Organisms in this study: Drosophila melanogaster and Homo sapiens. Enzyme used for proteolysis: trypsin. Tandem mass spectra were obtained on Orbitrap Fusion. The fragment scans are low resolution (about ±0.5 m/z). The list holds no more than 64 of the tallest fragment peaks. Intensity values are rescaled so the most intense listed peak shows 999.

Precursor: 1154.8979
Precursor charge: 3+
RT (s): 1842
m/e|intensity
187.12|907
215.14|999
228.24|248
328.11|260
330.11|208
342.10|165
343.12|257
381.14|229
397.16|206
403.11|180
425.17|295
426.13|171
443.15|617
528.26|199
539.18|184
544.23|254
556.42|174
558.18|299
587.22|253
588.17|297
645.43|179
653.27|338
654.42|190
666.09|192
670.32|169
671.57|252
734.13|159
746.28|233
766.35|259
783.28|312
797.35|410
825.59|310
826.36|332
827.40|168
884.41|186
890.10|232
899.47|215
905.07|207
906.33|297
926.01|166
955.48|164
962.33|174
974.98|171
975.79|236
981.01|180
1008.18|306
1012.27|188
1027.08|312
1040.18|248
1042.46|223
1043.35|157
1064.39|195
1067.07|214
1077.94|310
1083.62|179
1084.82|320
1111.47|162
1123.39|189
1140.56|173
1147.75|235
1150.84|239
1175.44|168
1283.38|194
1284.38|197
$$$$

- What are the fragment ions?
  187.12 [a2], 215.14 [b2], 328.11 [b3], 403.11 [y3], 425.17 [b4-18], 443.15 [b4], 528.26 [a5], 587.22 [y5], 653.27 [b6-17], 654.42 [b6-17 iso1], 670.32 [b6], 766.35 [b7-17], 783.28 [b7], 797.35 [y7], 826.36 [y16(2+)], 884.41 [y8], 905.07 [y18(2+)], 955.48 [b9 or y9], 962.33 [y19(2+)], 1027.08 [y20(2+)], 1042.46 [y10], 1043.35 [y10 iso1], 1111.47 [y11-18], 1140.56 [y22(2+)]

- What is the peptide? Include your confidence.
  * TLLDLNLDGGGGGLNEDGTPSHISSSASPLPSPMR, probability 0.99

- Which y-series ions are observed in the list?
  y3, y5, y7, y8, y10, y16, y18, y19, y20 and y22.

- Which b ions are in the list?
  b2, b3, b4, b6 and b7.